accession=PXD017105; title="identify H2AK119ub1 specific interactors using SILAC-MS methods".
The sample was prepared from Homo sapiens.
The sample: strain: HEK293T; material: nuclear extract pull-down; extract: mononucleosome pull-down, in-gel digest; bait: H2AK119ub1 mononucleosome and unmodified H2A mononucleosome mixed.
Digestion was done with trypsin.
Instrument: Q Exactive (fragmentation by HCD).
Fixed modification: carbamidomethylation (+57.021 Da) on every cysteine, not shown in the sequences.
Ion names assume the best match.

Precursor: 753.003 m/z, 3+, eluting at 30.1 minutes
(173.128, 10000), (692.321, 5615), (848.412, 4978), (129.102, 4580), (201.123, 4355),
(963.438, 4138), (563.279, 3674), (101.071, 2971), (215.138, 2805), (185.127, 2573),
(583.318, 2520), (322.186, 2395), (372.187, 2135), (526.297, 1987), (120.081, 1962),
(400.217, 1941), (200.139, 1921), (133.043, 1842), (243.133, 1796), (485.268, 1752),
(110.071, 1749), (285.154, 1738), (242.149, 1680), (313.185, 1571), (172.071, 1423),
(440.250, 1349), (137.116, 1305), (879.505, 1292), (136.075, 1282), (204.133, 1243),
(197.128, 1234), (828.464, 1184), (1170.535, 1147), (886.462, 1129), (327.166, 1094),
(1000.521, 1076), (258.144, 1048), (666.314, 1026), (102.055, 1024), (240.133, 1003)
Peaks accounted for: 185.127 [y1 +R(+10)], 313.185 [y2 +Q], 400.217 [y3 +S], 563.279 [y4 +Y], 692.321 [y5 +E], 848.412 [y7 +GV], 963.438 [y8 +D], 240.133 [GSL-H2O internal], 258.144 [GSL internal], 101.071 [imm(Q)], 102.055 [imm(E)], 133.043 [imm(C(cam))], 136.075 [imm(Y)]
Best candidate: ASQSETSVCSGSLDGVEYSQR(+10) (90%)
Bond coverage: 7 of 20; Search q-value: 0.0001; From protein: TATA box-binding protein-associated factor RNA polymerase I subunit B (TAF1B, Q53T94); Observed mass: 2255.987 Da